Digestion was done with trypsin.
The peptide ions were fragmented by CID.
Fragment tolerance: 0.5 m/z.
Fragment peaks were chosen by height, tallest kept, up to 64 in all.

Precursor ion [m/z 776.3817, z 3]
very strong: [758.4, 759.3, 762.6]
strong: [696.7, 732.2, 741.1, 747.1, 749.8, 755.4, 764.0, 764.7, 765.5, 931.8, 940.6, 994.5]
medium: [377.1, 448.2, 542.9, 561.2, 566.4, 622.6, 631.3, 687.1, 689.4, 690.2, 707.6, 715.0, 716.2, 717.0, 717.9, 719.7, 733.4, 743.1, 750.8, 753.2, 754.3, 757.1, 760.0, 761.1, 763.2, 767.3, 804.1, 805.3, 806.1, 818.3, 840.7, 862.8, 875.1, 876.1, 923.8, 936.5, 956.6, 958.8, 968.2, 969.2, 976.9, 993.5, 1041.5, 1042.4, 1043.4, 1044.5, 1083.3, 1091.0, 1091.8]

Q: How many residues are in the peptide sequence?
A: Length: 20 residues.

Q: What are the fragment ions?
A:
  377.1 y3
  448.2 y4
  561.2 y5
  936.5 y8
  762.6 y13++
  566.4 b10++
  940.6 b16++
  1041.5 b18++
  1091.0 b19++ or y19-H2O++

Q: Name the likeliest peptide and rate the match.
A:
* KQDDGPYPTELM[Oxidation]DFLIAMVK, 0.98